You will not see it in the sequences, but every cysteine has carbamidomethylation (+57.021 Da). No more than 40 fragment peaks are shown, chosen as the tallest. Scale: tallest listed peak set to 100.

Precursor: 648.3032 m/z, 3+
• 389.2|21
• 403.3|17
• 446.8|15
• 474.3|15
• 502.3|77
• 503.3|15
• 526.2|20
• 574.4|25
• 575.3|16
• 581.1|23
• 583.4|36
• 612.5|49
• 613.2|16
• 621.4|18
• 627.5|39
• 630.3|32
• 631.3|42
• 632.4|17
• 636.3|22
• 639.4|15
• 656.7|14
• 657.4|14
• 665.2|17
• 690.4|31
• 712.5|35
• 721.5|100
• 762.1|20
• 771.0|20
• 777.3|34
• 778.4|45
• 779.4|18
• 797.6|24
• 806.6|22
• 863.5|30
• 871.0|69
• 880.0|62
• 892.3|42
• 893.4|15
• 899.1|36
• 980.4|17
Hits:
#1 ALFAVEFSDADSDDEIAK, probability 0.99
Mass error: +1.7 ppm
Bond coverage: 12 of 17
Order not shown by the fragments: A1-L2, F3-A4, S8-D9, D14-I16
Peak assignments:
ion	m/z
y13^2	721.5
b5	502.3
y16^2	880.0
b7	778.4
y8	892.3
b6	631.3
b12^2	627.5
y11^2	583.4
b17^2	899.1
y7	777.3
y6	690.4
b16^2	863.5
y11-H2O^2	574.4
y7^2	389.2
y14^2	771.0
b10^2	526.2
b7 isotope	779.4
b4	403.3
b6 isotope	632.4
b9	980.4
y5	575.3
y8 isotope	893.4
b5 isotope	503.3
a5	474.3
y8^2	446.8
y12^2	656.7

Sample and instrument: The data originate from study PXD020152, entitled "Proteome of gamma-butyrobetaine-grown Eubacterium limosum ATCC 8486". Organism(s): Eubacterium limosum. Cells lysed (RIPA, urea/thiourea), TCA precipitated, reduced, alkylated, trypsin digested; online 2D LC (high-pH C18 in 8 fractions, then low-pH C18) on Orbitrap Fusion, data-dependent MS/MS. Experimental condition: strain: ATCC 8486; genome: CP019962.1; material: cells; treatment: gamma-butyrobetaine as growth substrate; dose: 50 mM; medium: defined anaerobic low salt medium. Digestion protease: trypsin. Measured on Orbitrap Fusion. Fragment tolerance: 0.5 m/z.